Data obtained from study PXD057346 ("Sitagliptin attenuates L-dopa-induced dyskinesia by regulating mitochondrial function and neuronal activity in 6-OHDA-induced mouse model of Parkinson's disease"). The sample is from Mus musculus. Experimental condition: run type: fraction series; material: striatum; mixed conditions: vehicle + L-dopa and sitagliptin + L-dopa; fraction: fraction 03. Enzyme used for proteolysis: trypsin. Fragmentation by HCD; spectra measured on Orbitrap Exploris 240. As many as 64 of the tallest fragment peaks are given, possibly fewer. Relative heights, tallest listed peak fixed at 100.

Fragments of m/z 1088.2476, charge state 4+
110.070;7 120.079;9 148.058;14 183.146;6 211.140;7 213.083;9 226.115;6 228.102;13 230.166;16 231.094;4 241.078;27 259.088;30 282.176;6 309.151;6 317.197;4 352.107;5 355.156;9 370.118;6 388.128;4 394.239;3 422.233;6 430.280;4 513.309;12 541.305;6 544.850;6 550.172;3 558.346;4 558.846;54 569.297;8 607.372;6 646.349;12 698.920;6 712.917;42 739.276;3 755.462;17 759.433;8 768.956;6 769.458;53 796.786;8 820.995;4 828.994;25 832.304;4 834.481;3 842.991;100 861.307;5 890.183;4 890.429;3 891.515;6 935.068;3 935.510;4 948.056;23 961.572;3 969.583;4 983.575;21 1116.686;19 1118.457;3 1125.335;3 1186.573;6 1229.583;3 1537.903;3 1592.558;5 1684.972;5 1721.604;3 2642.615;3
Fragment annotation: 148.06: y1 | 317.20: b1 | 430.28: b2 | 646.35: b4 | 759.43: b5 | 1116.69: b6 | 558.85: b6++ | 607.37: b7++ | 712.92: b9++ | 1537.90: b10 | 769.46: b10++ | 1684.97: b11 | 842.99: b11++ | 891.52: b12++ | 948.06: b13++ | 983.58: b14++ | 1186.57: b27+++ | 1229.58: b28+++ | 259.09: y2-H2O | 388.13: y3-H2O | 834.48: b11-NH3++ | 183.15: int. PL-CO | 211.14: int. PL | 226.12: int. PQ | 282.18: int. PLA | 309.15: int. PPN | 355.16: int. PQE | 422.23: int. PPNL | 550.17: int. HC(+57.02)HD | 569.30: int. PPNLF | 110.07: H immonium | 120.08: F immonium | 230.17: tag ion
Ranking:
#1 (+229.16)-SISEIK(+229.16)PPNLFPLAPQEITHC(+57.02)HDEDDDEEEEEE	90%
PTMs: a TMT 6/10/11-plex tag on the N-terminus, a TMT 6/10/11-plex tag on K6 and carbamidomethylation on C21
Calculated monoisotopic mass: 4349.0211 Da
Precursor mass error: -13.7 ppm
Matched intensity: 71%
Bonds covered: 15 of 32
Taxon: Mus musculus
Observed mass: 4348.961 Da
Cleavage: one end was not made by the enzyme